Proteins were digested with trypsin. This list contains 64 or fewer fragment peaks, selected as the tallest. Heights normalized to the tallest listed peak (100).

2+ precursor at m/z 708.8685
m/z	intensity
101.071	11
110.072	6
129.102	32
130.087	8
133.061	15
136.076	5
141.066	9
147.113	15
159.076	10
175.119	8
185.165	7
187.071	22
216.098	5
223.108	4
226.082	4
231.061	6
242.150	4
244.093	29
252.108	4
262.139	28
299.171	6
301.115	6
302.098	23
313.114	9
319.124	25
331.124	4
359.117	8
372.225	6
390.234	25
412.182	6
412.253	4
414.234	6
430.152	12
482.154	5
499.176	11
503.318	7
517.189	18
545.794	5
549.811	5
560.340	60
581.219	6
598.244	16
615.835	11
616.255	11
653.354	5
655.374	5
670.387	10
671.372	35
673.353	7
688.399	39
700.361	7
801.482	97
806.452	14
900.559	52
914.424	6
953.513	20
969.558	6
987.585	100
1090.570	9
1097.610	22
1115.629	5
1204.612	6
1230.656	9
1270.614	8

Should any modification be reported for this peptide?
Nope.

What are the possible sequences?
ADDQSVIQGLKDK (near certain)

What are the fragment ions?
y9 987.585, y7 801.482, y5 560.340, y8 900.559, y6 688.399, y6-NH3 671.372, y1-H2O 129.102, int(DQ) 244.093, y2 262.139, y3 390.234, b3 302.098, b2 187.071, b5 517.189, b6-H2O 598.244, y1 147.113, b4 430.152, b5-H2O 499.176, b6 616.255, immonium Q 101.071, y11^2 615.835, y6-H2O 670.387, a2 159.076, int(DQS-H2O) 313.114, y11 1230.656, int(DDQ) 359.117, b12 1270.614, y1-NH3 130.087, y4 503.318, precursor-NH3^2 700.361, y12^2 673.353, b9 914.424, int(IQG) 299.171, int(DD) 231.061, int(GLKD) 414.234, y3-H2O 372.225, y10 1115.629, int(QS) 216.098, y10-NH3^2 549.811, int(IQ) 242.150, int(IQGL) 412.253, int(DQS) 331.124